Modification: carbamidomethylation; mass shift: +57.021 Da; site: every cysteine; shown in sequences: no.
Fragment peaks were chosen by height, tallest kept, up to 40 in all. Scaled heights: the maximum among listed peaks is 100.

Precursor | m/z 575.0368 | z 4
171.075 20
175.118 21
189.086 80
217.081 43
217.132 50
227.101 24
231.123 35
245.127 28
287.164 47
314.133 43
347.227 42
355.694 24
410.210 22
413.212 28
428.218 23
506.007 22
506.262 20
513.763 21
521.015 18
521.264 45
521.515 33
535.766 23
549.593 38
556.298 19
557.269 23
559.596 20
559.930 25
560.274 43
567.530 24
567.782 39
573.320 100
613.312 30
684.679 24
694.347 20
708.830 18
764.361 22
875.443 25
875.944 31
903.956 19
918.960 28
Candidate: SEPFSPSLRPEPPKHPESIK with a calcium ion in place of two protons (+37.947 Da) (unlocalised) - uncertain, 40%
Annotated peaks: y5 = 573.32, a2 = 189.09, y5(2+) = 287.16, b2 = 217.08, b3 = 314.13, y3 = 347.23, y15(2+) 13C = 875.94, y16(2+) = 918.96, y15(2+) = 875.44, y6(2+) = 355.69, y18(3+) = 694.35, y5-NH3 = 556.30, y18(4+) = 521.02

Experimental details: Source organism: Homo sapiens. Conditions of this sample: strain: HEK293T; material: Myc-BRD4 immunoprecipitate gel band; genotype: overexpression of Myc-BRD4. Proteolytic enzyme: trypsin. Mass spectrometer Orbitrap Fusion Lumos, fragmentation HCD.